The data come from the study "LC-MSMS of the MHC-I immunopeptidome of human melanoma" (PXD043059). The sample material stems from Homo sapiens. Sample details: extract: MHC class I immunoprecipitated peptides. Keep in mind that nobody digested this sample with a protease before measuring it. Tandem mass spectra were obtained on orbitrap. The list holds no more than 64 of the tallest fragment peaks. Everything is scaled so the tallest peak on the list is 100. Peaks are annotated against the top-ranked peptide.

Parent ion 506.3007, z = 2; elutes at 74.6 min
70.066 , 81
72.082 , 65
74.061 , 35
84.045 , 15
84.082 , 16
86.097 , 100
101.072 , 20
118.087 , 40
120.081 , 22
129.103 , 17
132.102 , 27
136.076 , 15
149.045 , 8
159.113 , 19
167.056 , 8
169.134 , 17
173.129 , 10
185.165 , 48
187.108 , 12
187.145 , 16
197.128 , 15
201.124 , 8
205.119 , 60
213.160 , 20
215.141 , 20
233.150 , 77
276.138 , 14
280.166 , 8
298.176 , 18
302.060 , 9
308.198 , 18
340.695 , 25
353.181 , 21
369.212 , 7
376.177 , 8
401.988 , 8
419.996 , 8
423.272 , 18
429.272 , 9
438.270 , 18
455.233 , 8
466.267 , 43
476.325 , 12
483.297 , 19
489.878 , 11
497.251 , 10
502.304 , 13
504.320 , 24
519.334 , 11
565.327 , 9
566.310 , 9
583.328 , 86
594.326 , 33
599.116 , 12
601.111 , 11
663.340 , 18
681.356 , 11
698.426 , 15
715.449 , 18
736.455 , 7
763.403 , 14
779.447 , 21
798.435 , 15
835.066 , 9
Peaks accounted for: immonium P 70.066; immonium V 72.082; immonium T 74.061; immonium K-NH3 84.082; immonium L/I 86.097; y1 132.102; y2-H2O 215.141; y2 233.150; b2 276.138; int(PVT-H2O) 280.166; int(PVT) 298.176; int(PPL) 308.198; b6++ 340.695; y4 429.272; int(M[+15.9949]PPL) 455.233; int(PPLPV) 504.320; b5 583.328; b7-CH4SO 715.449; y7 736.455; b7 779.447
Rank 1: KM[+15.9949]PPLPVTL
Posterior probability: 99%
Runners-up: -
Mods: oxidation on M2
Theoretical neutral mass: 1010.5834 Da
Mass error: +3.4 ppm
Cleavages seen: 5 of 8
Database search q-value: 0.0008
Source protein: Mitochondrial import receptor subunit TOM40B (TOMM40L, Q969M1)
Species: Homo sapiens
Measured neutral mass: 1010.587 Da
Order taken from the database: K1-M2, P3-L5